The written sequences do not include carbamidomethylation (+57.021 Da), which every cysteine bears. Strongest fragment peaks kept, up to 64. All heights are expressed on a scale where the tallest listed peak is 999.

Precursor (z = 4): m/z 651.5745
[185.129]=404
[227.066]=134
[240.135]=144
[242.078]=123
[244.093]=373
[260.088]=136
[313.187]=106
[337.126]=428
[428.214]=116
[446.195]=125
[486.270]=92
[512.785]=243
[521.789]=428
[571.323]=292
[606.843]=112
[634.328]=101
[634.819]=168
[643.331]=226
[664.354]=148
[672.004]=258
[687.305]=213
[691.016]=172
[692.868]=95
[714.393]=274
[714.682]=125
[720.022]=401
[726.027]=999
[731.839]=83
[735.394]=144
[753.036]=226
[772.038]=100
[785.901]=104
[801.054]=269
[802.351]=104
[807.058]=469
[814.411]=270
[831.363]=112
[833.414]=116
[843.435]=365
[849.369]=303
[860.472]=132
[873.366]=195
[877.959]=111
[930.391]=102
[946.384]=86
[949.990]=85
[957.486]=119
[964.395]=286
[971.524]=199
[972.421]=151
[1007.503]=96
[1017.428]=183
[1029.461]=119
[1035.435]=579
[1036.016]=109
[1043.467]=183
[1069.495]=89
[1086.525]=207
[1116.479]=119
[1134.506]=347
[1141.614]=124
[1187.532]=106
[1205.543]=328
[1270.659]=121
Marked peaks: b(2) = 185.129, internal-QD = 244.093, y(3)-H2O = 260.088, b(3) = 313.187, b(4) = 428.214, b(6)-NH3 = 664.354, internal-PRLFAE = 714.393, y(20)+++ = 726.027, y(14)++ = 731.839, b(13)++ = 735.394, y(22)+++ = 807.058, b(22)+++ = 814.411, y(8)-H2O = 831.363, b(23)+++ = 833.414, y(8) = 849.369, b(16)++ = 877.959, y(9)-H2O = 946.384, y(9) = 964.395, y(10)-H2O = 1017.428, y(10) = 1035.435, y(11)-H2O = 1116.479, y(11) = 1134.506, b(10) = 1141.614, y(12)-H2O = 1187.532, y(12) = 1205.543, b(11) = 1270.659
Best candidate: AIQDPRLFAEEKAVADTRDQADGS [99%]
Modifications: none | Chemical formula: C109H175N33O41 | Precursor mass error: +2.5 ppm | Intensity explained: 49% | Bond coverage: 12 of 23 | Precursor neutral mass: 2602.269 Da | Order not shown by the fragments: A1-I2, P5-E10, T17-D22

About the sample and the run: The sample derives from Homo sapiens. The study asks whether peptides from dietary cow's milk proteins pass into human breast milk. Breast milk from mothers drinking a cup of bovine milk daily was compared, in blinded assays, with milk from mothers on a strict dairy-free diet, using LC-MS/MS peptide identification alongside Western blot and ELISA. Experimental condition: material: breast milk. Note that fragmentation was by HCD.